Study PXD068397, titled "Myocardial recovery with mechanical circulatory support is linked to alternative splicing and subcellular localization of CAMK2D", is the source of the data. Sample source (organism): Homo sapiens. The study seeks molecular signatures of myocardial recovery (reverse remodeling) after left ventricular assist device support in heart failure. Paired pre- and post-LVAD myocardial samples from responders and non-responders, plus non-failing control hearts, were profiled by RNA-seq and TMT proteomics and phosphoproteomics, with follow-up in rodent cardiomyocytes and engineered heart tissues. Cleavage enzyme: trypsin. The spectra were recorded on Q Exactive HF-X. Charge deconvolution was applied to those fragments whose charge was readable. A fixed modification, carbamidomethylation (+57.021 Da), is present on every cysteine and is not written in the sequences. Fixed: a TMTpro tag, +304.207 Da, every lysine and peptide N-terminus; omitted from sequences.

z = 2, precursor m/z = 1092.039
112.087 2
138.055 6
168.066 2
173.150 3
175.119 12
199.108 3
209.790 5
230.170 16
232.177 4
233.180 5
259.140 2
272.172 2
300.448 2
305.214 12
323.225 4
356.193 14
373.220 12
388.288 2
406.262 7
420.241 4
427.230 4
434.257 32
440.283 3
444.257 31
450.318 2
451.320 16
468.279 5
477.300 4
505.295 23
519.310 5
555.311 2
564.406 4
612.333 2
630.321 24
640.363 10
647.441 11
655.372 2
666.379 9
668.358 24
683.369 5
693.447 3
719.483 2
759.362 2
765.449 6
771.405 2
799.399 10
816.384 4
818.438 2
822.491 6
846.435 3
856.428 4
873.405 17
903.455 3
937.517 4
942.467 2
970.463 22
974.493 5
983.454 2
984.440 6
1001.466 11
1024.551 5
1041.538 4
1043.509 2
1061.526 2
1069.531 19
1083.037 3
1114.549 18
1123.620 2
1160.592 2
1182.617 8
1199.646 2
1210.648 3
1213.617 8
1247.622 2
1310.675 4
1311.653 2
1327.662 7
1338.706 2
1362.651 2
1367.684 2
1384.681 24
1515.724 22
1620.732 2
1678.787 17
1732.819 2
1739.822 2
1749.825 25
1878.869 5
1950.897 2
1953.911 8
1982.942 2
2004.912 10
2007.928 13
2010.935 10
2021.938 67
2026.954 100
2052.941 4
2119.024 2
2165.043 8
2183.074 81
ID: EAYMGNVLQGGEGQ(+0.98)APTR - confident
Molecular formula: C86[13C]7H148N24[15N]2O32S; Calculated monoisotopic mass: 2182.0649 Da; Explained intensity: 57%; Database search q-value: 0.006; From protein: Acetyl-CoA acetyltransferase, mitochondrial (ACAT1, P24752); Precursor neutral mass: 2182.063 Da; Order taken from the database: G13-Q14, P16-T17
Interpreted peaks: 175.119 = y1; 373.220 = y3; 444.257 = y4; 630.321 = y6; 759.362 = y7; 816.384 = y8; 873.405 = y9; 1001.466 = y10; 1114.549 = y11; 1213.617 = y12; 1327.662 = y13; 1384.681 = y14; 1515.724 = y15; 1678.787 = y16; 1749.825 = y17; 434.257 = b1; 505.295 = b2; 668.358 = b3; 799.399 = b4; 856.428 = b5; 970.463 = b6; 1069.531 = b7; 1182.617 = b8; 1310.675 = b9; 1367.684 = b10; 1739.822 = b14; 259.140 = y2-NH3; 356.193 = y3-NH3; 427.230 = y4-NH3; 983.454 = y10-H2O; 984.440 = y10-NH3; 406.262 = a1; 477.300 = a2; 640.363 = a3; 771.405 = a4; 942.467 = a6; 1041.538 = a7; 1083.037 = p-H2O(2+); 2183.074 = p; 199.108 = internal PT; 112.087 = R-NH3 immonium; 305.214 = cleaved tag